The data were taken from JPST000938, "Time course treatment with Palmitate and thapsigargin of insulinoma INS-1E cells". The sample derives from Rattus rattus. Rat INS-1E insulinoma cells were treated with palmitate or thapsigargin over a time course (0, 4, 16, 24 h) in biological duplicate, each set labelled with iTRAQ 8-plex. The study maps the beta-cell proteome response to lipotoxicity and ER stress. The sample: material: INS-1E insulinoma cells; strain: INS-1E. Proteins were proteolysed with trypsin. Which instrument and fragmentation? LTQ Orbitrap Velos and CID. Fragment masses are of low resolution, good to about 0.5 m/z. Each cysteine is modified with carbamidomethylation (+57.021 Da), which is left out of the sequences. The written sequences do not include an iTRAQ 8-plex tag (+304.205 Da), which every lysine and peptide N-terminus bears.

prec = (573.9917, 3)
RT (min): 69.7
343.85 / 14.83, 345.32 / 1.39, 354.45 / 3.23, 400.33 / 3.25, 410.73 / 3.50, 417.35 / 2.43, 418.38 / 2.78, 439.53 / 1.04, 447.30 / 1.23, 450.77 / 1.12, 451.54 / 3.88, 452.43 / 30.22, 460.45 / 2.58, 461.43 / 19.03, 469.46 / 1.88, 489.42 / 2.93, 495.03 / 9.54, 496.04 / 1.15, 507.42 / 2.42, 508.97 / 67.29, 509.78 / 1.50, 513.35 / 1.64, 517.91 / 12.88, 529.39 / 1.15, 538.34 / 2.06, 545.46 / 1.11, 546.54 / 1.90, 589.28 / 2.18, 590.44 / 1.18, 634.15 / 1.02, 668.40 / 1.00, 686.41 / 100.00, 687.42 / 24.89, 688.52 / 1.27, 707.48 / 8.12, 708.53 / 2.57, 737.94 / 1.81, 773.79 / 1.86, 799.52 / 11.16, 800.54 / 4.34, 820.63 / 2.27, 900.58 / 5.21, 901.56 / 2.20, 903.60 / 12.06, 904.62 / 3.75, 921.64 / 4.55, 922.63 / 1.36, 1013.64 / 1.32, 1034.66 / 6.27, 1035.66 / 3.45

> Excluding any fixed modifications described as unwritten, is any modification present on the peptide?
Yes, the peptide carries oxidation on M4.

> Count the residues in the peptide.
Number of residues: 13.

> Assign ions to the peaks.
- y6, 686.41
- b7-H2O^2+, 508.97
- b6-H2O^2+, 452.43
- y6 13C, 687.42
- a2 or b6^2+, 461.43
- y6^2+, 343.85
- b7^2+, 517.91
- b6-H2O, 903.60
- y7, 799.52
- b4, 707.48
- b7, 1034.66
- y8, 900.58
- b6, 921.64
- y7 13C, 800.54
- b6-H2O 13C, 904.62
- b7 13C, 1035.66
- y7^2+, 400.33
- b2, 489.42
- b1, 418.38
- y4, 460.45
- b4 13C, 708.53
- y9^2+, 507.42
- b5, 820.63
- y8 13C, 901.56
- y5, 589.28
- b6 13C, 922.63
- y9, 1013.64

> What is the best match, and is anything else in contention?
- LAAM[Oxidation]LTLPEDVAR: 99%